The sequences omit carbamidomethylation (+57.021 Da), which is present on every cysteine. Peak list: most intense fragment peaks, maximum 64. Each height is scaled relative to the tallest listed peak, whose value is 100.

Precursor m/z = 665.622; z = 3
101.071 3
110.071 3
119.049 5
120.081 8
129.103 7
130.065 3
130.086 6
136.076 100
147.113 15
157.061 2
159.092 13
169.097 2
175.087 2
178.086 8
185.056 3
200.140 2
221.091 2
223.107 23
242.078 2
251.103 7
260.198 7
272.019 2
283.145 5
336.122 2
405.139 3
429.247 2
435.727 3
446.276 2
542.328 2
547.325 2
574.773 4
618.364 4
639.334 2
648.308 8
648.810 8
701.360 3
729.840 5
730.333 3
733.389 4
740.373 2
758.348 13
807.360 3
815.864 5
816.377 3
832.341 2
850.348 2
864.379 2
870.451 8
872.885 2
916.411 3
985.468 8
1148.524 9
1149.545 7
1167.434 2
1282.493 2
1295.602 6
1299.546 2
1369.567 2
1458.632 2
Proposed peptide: YSNN(+0.98)GYFYDHDATWLK (confidence 0.98)
Elemental formula: C93H119N21O29; Monoisotopic mass: 1993.8483 Da; Explained intensity: 77%; Cleavages seen: 15 of 15; Protein: MICOS complex subunit MIC12 (MIC12, P38341); Protein's organism: Saccharomyces cerevisiae
Ion assignments: 110.071: imm. H, 120.081: imm. F, 129.103: y1-H2O, 130.086: y1-NH3, 136.076: imm. Y, 147.113: y1, 159.092: imm. W, 221.091: int. GY, 223.107: a2, 251.103: b2, 260.198: y2, 336.122: int. N(+0.98)GY, 429.247: y3-NH3, 435.727: y7 2+, 446.276: y3, 547.325: y4, 574.773: y9 2+, 618.364: y5, 648.308: y10 2+, 648.810: y10 2+ iso1, 729.840: y11 2+, 733.389: y6, 758.348: y12 2+, 807.360: y13-NH3 2+, 815.864: y13 2+, 864.379: y14-NH3 2+, 870.451: y7, 872.885: y14 2+, 916.411: y15 2+, 985.468: y8, 1295.602: y10

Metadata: Sample from Saccharomyces cerevisiae. Proteolysis: trypsin. Instrument of acquisition: Orbitrap Exploris 480.